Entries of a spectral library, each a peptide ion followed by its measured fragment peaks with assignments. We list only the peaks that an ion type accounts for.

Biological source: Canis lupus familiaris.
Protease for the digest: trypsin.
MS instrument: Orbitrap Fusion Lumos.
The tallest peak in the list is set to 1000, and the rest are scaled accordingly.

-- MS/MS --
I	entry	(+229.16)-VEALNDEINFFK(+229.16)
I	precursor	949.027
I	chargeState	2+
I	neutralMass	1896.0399
# mz, intensity, Annotation
1000.516, 382, b7
871.474, 354, b6
784.458, 236, y4
670.411, 146, y3
642.405, 257, b4
529.318, 280, b3
523.343, 373, y2
501.327, 170, a3
458.282, 647, b2
376.276, 507, y1
329.239, 216, b1
301.244, 288, a1
230.170, 1000, intact tag
ID confidence: 0.99

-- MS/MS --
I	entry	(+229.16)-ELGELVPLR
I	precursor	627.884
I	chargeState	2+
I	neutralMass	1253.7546
# mz, intensity, Annotation
1080.657, 61, b8
967.569, 52, b7
896.558, 474, y8
870.514, 599, b6
842.521, 96, a6
783.472, 308, y7
771.446, 1000, b5
743.451, 148, a5
658.361, 928, b4
630.369, 118, a4
618.879, 61, precursor-H2O(2+)
597.409, 287, y5
529.320, 124, b3
484.322, 102, y4
472.297, 145, b2
444.303, 60, a2
385.256, 265, y3
368.230, 509, y3-NH3
359.213, 457, b1
331.218, 232, a1
300.155, 83, int. LGE
288.203, 45, y2
271.176, 114, y2-NH3
230.170, 451, intact tag
211.144, 130, int. PL
187.071, 30, int. GE
183.149, 120, int. PL-CO
175.118, 708, y1
171.113, 27, int. LG
158.092, 69, y1-NH3
157.108, 33, y1-H2O
112.087, 51, immonium R-NH3
ID confidence: 0.99

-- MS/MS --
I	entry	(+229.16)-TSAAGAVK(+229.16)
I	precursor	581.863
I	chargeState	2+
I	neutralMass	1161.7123
# mz, intensity, Annotation
832.510, 308, y7
787.452, 326, b7
745.477, 112, y6
688.385, 424, b6
674.442, 365, y5
617.347, 189, b5
603.403, 242, y4
572.857, 223, precursor-H2O(2+)
560.327, 195, b4
489.288, 347, b3
475.344, 177, y2
461.292, 110, a3
418.250, 321, b2
400.241, 94, b2-H2O
376.276, 615, y1
331.218, 252, b1
303.223, 122, a1
230.170, 1000, intact tag
ID confidence: 0.99

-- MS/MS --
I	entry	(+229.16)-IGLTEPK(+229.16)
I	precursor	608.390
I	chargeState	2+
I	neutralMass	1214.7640
# mz, intensity, Annotation
873.525, 313, y6
816.499, 52, y5
743.449, 352, b5
715.456, 146, a5
703.420, 125, y4
614.407, 177, b4
602.369, 110, y3
599.385, 49, precursor-H2O(2+)
513.360, 199, b3
485.364, 106, a3
473.329, 818, y2
400.275, 141, b2
376.276, 217, y1
343.254, 319, b1
315.259, 343, a1
230.170, 1000, intact tag
ID confidence: 0.99

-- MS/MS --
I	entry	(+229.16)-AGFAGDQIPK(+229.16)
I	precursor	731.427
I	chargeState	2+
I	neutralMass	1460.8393
# mz, intensity, Annotation
989.529, 125, b8
961.534, 84, a8
957.555, 30, y7
886.520, 28, y6
876.442, 325, b7
848.448, 73, a7
748.384, 439, b6
714.471, 66, y4
697.450, 43, y4-NH3
633.355, 42, b5
586.415, 56, y3
576.335, 98, b4
548.340, 46, a4
505.297, 176, b3
477.303, 142, a3
473.329, 1000, y2
376.276, 184, y1
358.229, 125, b2
301.207, 169, b1
301.113, 23, int. GDQ
273.212, 153, a1
244.093, 31, int. DQ
230.170, 589, intact tag
ID confidence: 0.99

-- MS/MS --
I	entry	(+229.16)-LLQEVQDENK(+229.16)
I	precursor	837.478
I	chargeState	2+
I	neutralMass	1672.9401
# mz, intensity, Annotation
1331.698, 177, y9
1218.617, 80, y8
1201.588, 123, y8-NH3
1090.561, 129, y7
1055.593, 266, b7
961.517, 158, y6
940.570, 119, b6
862.448, 173, y5
844.444, 83, y5-H2O
828.964, 74, precursor-NH3(2+)
812.511, 174, b5
734.391, 162, y4
713.440, 344, b4
685.446, 135, a4
619.361, 175, y3
601.354, 47, y3-H2O
584.398, 241, b3
556.403, 96, a3
490.320, 99, y2
456.339, 204, b2
428.344, 57, a2
376.275, 210, y1
343.254, 544, b1
315.259, 292, a1
230.170, 1000, intact tag
ID confidence: 0.99